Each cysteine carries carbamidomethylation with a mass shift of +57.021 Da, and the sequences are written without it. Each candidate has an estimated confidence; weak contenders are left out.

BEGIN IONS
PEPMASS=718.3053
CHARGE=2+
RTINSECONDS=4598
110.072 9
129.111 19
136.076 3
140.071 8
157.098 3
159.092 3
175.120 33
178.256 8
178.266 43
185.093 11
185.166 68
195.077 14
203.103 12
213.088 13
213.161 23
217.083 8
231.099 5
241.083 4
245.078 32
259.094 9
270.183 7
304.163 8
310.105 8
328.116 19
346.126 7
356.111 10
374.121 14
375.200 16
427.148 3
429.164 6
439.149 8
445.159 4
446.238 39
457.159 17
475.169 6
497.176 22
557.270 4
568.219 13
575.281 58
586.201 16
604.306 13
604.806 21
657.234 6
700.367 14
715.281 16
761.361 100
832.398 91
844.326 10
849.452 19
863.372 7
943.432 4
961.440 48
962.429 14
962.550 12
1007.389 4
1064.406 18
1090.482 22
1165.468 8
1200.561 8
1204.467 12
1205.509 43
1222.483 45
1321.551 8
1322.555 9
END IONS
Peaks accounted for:
761.36 y6
832.40 y7
575.28 y5
961.44 y8
1205.51 y10
446.24 y4
175.12 y1
245.08 DE internal
1090.48 y9
328.12 b3-H2O
457.16 b4-H2O
375.20 y3
586.20 b5-H2O
374.12 DEE internal
213.09 b2-H2O
203.10 a2
356.11 DEE-H2O internal
259.09 EE internal
217.08 TD internal
304.16 y2
346.13 b3
475.17 b4
657.23 b6-H2O
231.10 b2
943.43 y8-H2O
241.08 EE-H2O internal
445.16 DEEA internal
557.27 y5-H2O
159.09 Imm-W
Best candidate: ETDEEAWEAAER (confidence 0.99)
Formula: C59H86N16O26
Theoretical neutral mass: 1434.5899 Da
Cleavages seen: 10 of 11
Observed mass: 1434.596 Da
Order not shown by the fragments: E1-T2

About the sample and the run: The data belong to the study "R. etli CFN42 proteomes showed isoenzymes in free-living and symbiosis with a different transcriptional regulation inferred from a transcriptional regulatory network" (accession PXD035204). The biological source of the sample is Rhizobium etli CFN 42. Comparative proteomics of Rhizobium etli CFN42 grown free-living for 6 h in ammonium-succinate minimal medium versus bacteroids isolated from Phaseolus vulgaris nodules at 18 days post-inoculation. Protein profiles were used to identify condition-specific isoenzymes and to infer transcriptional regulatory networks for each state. Sample details: strain: CFN42; material: bacteroids from root nodules; setting: symbiosis with Phaseolus vulgaris; time: 18 days post-inoculation. Proteolysis: trypsin. Note that the data were acquired on LTQ with HCD fragmentation.